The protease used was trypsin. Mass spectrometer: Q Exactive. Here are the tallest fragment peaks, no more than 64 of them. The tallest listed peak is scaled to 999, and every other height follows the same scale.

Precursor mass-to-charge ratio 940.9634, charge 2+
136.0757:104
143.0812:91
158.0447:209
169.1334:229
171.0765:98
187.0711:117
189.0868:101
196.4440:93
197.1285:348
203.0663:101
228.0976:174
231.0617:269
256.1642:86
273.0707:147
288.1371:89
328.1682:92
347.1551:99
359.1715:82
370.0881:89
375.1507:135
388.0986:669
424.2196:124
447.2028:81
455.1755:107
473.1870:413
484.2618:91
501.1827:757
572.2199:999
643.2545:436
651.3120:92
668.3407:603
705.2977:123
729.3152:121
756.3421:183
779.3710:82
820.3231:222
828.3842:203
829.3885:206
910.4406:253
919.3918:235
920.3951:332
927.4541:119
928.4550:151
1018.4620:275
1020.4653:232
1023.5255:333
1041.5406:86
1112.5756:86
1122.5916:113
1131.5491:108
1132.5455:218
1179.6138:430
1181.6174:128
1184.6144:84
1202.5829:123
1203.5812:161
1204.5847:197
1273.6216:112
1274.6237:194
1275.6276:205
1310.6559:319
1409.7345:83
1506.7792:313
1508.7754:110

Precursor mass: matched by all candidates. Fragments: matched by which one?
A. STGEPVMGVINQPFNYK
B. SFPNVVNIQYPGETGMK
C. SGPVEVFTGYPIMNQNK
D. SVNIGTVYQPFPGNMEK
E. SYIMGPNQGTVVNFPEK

A, which is STGEPVMGVINQPFNYK. Matching the b and y ions to the spectrum gives 10 for A, 0 for B, 0 for C, 0 for D and 0 for E.

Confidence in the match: very high
Interpreted peaks: {"y5": 668.3407, "y10": 1179.6138, "y8": 1023.5255, "y13": 1506.7792, "y7": 910.4406, "b3-H2O": 228.0976, "b4": 375.1507, "y3": 424.2196, "y9": 1122.5916, "Y immonium": 136.0757, "b2": 189.0868, "a4": 347.1551, "b2-H2O": 171.0765, "internal PVM": 328.1682, "y5-NH3": 651.3120, "internal PVMGV": 484.2618, "internal VMG": 288.1371, "y12": 1409.7345, "internal PFN": 359.1715, "y6-NH3": 779.3710}